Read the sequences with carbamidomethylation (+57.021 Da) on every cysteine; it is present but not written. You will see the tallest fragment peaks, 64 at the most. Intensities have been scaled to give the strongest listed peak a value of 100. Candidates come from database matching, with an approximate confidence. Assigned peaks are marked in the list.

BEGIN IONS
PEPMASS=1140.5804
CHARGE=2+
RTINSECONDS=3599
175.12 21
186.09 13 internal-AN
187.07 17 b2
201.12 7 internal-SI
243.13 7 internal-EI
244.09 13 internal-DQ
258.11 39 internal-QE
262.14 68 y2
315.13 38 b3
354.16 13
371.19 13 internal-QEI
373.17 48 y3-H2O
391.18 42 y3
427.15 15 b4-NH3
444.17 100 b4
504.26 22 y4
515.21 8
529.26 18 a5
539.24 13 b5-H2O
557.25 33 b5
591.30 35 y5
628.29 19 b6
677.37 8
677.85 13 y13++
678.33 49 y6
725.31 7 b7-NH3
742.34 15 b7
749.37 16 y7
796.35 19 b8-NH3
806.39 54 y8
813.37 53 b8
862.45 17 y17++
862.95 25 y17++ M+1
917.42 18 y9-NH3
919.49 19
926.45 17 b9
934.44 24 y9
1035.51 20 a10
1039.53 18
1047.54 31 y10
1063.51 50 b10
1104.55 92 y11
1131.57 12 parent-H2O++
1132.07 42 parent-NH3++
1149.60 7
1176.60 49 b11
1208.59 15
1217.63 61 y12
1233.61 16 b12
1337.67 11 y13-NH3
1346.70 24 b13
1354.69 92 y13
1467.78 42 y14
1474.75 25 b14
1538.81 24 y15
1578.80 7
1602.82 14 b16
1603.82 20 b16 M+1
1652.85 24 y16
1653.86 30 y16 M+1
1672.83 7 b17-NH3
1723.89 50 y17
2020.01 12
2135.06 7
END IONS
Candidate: ADQEIANALHLGLQGASSIEDK (99%)
Mods: none; Theoretical neutral mass: 2279.1394 Da; Precursor error: +3.0 ppm; Share of listed intensity explained: 92%; Protein match: Agmatinase (PTTT1_LOCUS35027, A0A8J9X984); Protein positions: 9-30

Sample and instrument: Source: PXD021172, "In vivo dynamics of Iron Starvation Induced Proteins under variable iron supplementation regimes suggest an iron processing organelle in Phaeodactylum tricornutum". The sample under study is from Phaeodactylum tricornutum. Conditions of this sample: material: cells. Digest: trypsin. The experiment used Q Exactive Plus as its mass spectrometer.